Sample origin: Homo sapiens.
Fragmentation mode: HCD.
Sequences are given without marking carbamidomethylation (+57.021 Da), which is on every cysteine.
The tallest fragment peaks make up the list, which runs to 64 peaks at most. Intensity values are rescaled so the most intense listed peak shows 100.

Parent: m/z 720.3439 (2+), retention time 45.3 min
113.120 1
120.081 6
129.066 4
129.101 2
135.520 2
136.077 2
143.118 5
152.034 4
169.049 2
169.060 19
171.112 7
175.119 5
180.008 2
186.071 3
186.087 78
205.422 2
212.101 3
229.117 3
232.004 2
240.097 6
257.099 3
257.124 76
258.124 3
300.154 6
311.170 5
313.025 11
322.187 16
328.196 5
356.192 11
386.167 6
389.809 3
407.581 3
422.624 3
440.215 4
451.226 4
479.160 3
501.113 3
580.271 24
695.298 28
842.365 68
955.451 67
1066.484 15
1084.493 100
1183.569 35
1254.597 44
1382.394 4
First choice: GQAVELFDEEFR, 99%
Elemental formula: C64H94N16O22 | Monoisotopic mass: 1438.6729 Da | Protein match: Protein FAM83A (FAM83A, Q86UY5) | Precursor neutral mass: 1438.673 Da | Residues the ladder does not order: G1-Q2
Identified fragments: immonium F = 120.081; int AV-CO = 143.118; b2-NH3+ = 169.060; int AV = 171.112; y1+ = 175.119; b2+ = 186.087; int VE = 229.117; b3-NH3+ = 240.097; b3+ = 257.124; int AVE = 300.154; y2+ = 322.187; a4+ = 328.196; b4+ = 356.192; y3+ = 451.226; y4+ = 580.271; y5+ = 695.298; y6+ = 842.365; y7+ = 955.451; y8-H2O+ = 1066.484; y8+ = 1084.493; y9+ = 1183.569; y10+ = 1254.597